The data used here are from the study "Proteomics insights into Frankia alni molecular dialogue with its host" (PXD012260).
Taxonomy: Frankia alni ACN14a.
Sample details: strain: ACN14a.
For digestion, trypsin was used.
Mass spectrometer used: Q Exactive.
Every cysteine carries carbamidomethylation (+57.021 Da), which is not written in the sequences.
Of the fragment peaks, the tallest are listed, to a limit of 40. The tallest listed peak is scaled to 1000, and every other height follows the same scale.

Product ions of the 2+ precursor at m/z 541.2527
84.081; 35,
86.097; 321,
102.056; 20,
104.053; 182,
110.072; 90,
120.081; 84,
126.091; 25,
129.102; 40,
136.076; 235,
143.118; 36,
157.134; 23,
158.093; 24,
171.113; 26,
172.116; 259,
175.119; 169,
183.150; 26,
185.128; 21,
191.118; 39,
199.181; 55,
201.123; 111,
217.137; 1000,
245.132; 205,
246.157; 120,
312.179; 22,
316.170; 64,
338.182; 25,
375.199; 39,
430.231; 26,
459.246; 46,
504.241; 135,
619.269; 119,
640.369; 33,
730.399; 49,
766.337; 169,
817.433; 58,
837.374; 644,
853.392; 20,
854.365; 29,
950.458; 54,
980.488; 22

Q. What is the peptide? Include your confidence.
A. MIAFDEEAR (near certain)

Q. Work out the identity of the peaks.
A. [(86.097, "imm(L/I)"), (102.056, "imm(E)"), (104.053, "imm(M)"), (120.081, "imm(F)"), (157.134, "internal IA-CO"), (158.093, "y1-NH3+"), (175.119, "y1+"), (185.128, "internal IA"), (217.137, "a2+"), (245.132, "b2+"), (246.157, "y2+"), (316.170, "b3+"), (375.199, "y3+"), (504.241, "y4+"), (619.269, "y5+"), (766.337, "y6+"), (837.374, "y7+"), (950.458, "y8+")]

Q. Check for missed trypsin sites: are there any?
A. None present.